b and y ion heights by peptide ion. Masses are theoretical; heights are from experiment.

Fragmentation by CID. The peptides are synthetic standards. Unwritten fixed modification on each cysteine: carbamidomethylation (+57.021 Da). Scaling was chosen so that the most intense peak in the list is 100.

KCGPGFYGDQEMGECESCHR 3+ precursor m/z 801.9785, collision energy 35
250.618 1 b5^2
280.124 2 y4^2
289.133 5 b2
312.178 9 y2
324.152 2 b6^2
344.645 2 y5^2
346.154 4 b3
424.661 15 y6^2
434.195 3 b8^2
443.207 3 b4
472.209 14 y3
489.182 6 y7^2
491.708 6 b9^2
500.229 9 b5
517.693 22 y8^2
555.737 3 b10^2
559.241 45 y4
583.213 32 y9^2
620.259 12 b11^2
647.297 25 b6
688.283 31 y5
711.763 21 y11^2
714.290 8 b13^2
769.277 19 y12^2
778.811 11 b14^2
810.360 12 b7
848.314 52 y6
858.826 4 b15^2
867.382 6 b8
879.319 40 y14^2
923.347 12 b16^2
952.853 9 y15^2
966.863 6 b17^2
977.356 16 y7
981.364 10 y16^2
982.409 36 b9
1029.891 52 y17^2
1034.378 82 y8
1058.401 100 y18^2
1110.467 17 b10
1115.408 26 b19^2
1165.418 39 y9
1239.510 25 b11
1294.461 8 y10
1370.550 14 b12
1422.520 8 y11
1427.572 4 b13
1537.546 1 y12
1556.615 6 b14
1594.568 3 y13
1716.645 1 b15
1845.688 1 b16
1904.700 1 y15
1932.720 1 b17
1961.721 1 y16

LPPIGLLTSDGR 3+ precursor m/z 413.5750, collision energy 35
175.119 2 y1
211.144 29 b2
217.603 2 y4^2
232.140 6 y2
268.127 13 y5^2
308.197 2 b3
324.669 10 y6^2
347.167 4 y3
381.211 2 y7^2
421.281 1 b4
434.199 12 y4
478.302 5 b5
514.790 100 y10^2
535.247 41 y5
591.386 38 b6
648.331 3 y6
704.471 16 b7
805.518 1 b8

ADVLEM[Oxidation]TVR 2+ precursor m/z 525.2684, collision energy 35
175.119 8 y1
187.071 3 b2
274.187 9 y2
286.140 34 b3
326.160 1 y5^2
375.235 11 y3
382.702 7 y6^2
399.224 20 b4
432.236 61 y7^2
489.750 4 y8^2
522.270 1 y4
528.266 1 b5
651.313 100 y5
675.302 7 b6
764.397 71 y6
776.349 8 b7
863.466 12 y7
875.418 10 b8
978.492 1 y8

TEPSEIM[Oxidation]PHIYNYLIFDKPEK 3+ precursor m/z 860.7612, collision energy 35
251.155 1 y4^2
276.155 1 y2
328.150 1 b3
373.208 1 y3
382.203 1 y6^2
415.182 1 b4
495.287 1 y8^2
501.303 5 y4
519.732 1 b9^2
544.225 1 b5
576.274 1 b10^2
616.330 2 y5
657.309 1 b6
715.372 3 y11^2
763.398 3 y6
771.914 1 y12^2
796.359 2 b13^2
804.344 3 b7
840.443 3 y13^2
876.483 2 y7
888.970 11 y14^2
901.397 1 b8
909.443 1 b15^2
962.487 9 y15^2
982.977 1 b16^2
989.567 1 y8
1019.029 12 y16^2
1038.456 1 b9
1040.490 4 b17^2
1083.551 4 y17^2
1104.538 1 b18^2
1127.067 7 y18^2
1151.540 1 b10
1152.630 1 y9
1153.064 1 b19^2
1175.593 100 y19^2
1217.585 1 b20^2
1266.673 1 y10
1314.604 1 b11
1429.736 1 y11
1542.820 1 y12
1591.710 1 b13
1704.794 1 b14
1776.932 1 y14
1817.878 1 b15